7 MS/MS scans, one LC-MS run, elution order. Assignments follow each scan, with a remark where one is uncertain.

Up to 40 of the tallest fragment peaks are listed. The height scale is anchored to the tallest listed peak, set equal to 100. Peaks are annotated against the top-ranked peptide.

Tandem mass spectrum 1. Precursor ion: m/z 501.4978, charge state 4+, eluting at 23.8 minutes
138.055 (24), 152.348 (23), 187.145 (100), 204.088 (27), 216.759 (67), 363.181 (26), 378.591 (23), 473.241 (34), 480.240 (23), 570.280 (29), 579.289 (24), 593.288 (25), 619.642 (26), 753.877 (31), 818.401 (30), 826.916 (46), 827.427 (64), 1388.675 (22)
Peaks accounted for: no assignments
Proposed sequence: unknown

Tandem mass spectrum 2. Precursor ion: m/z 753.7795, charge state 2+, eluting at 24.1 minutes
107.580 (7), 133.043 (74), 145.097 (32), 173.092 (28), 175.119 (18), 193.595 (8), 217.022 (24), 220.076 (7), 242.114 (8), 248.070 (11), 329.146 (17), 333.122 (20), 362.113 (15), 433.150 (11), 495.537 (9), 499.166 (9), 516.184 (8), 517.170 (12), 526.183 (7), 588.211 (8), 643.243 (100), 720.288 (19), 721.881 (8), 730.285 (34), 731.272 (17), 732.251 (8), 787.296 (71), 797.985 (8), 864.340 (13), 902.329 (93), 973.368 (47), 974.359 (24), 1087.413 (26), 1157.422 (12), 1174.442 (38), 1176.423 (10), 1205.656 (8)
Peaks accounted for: no assignments
Proposed sequence: no reliable match

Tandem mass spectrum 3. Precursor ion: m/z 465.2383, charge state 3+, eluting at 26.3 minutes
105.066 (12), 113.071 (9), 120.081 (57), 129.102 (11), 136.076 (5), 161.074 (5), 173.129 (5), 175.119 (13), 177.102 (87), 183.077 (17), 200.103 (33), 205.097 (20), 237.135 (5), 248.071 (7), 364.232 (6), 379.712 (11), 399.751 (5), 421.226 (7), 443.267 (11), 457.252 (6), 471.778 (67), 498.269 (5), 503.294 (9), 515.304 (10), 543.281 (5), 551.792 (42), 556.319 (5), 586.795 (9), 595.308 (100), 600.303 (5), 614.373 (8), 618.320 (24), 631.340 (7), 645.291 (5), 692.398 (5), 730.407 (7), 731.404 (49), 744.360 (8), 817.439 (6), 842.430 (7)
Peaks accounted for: no assignments
Proposed sequence: no reliable match

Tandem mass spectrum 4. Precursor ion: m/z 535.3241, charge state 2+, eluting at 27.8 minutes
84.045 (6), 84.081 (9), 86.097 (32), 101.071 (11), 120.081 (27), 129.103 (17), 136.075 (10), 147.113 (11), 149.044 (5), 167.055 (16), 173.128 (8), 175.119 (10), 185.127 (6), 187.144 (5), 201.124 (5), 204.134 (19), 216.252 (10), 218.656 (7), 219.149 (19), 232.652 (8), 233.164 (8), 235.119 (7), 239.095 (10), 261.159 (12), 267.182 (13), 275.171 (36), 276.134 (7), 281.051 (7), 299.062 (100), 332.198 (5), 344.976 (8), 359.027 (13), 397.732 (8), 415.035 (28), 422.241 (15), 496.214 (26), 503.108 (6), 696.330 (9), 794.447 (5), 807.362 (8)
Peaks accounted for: no assignments
Proposed sequence: no peptide assigned

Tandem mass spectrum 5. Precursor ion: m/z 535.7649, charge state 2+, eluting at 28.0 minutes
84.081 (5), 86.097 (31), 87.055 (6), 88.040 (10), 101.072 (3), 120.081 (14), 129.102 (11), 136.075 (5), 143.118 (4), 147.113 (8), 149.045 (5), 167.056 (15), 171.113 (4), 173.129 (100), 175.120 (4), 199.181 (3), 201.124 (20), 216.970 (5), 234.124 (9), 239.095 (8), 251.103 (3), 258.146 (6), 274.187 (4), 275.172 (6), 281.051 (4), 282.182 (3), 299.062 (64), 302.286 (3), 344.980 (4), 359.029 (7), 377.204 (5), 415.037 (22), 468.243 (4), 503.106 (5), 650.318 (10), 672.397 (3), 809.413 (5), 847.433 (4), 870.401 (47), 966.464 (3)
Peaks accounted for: 147.11 = y1 | 377.20 = y3 | 650.32 = y5 | 870.40 = y7 | 201.12 = b2 | 258.15 = b3 | 129.10 = y1-H2O | 966.46 = y8-NH3 | 173.13 = a2 | 143.12 = int. IG-CO | 171.11 = int. IG | 84.08 = immonium K-NH3 | 86.10 = immonium L/I | 136.08 = immonium Y
Proposed sequence: SIGYLC[Carbamidomethyl]TEK, 60%

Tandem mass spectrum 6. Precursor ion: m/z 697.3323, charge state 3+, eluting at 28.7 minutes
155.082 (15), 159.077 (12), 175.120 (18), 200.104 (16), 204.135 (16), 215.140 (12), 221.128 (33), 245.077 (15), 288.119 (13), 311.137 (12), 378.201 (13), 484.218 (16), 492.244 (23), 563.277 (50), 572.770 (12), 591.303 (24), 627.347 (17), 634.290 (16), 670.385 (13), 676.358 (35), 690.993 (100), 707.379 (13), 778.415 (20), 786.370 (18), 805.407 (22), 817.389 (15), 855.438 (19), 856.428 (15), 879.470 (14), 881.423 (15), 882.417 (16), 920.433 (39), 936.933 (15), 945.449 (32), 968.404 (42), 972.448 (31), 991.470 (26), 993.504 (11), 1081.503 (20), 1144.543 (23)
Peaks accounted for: no assignments
Proposed sequence: no peptide assigned

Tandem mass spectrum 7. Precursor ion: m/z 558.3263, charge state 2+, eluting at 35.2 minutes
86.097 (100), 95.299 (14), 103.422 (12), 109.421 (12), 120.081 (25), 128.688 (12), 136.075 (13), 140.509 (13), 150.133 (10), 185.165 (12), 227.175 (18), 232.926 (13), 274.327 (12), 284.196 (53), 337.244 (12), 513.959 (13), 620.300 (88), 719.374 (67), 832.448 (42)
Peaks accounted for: no assignments
Proposed sequence: unknown

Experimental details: The protease here was trypsin. The mass spectrometer used for acquisition was Q Exactive HF.